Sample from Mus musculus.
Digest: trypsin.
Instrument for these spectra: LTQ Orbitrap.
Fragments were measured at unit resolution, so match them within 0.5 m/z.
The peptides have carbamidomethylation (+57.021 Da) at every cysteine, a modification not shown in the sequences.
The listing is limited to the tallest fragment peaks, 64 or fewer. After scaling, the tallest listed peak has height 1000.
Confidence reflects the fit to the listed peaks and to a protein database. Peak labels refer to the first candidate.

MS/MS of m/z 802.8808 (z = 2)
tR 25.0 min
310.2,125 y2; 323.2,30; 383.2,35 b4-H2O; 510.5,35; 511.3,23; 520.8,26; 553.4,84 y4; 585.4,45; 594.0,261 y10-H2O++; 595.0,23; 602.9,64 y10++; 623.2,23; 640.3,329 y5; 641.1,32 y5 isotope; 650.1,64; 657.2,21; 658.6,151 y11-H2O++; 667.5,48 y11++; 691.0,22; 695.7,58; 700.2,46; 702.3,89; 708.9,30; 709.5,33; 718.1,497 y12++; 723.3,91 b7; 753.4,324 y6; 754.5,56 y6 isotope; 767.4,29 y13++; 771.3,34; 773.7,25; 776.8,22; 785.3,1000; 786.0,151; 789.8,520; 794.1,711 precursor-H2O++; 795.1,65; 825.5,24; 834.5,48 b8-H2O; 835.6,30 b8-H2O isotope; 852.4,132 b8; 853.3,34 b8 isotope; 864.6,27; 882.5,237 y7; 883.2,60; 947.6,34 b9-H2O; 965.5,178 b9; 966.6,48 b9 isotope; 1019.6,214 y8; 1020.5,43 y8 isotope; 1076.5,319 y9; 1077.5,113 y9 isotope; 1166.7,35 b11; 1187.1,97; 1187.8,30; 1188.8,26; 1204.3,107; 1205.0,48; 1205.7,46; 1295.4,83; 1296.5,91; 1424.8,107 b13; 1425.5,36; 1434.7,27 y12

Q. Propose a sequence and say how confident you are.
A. AVTEQGHELSNEER(+6.02) (0.99)

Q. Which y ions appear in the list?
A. y2, y4, y5, y6, y7, y8, y9, y10, y11, y12 and y13.

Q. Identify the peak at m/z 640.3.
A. That peak, m/z 640.3, is y5: the last 5 residues (SNEER), charge 1+.

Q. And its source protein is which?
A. 14-3-3 protein beta/alpha (Ywhab, Q9CQV8), residues 30 to 43.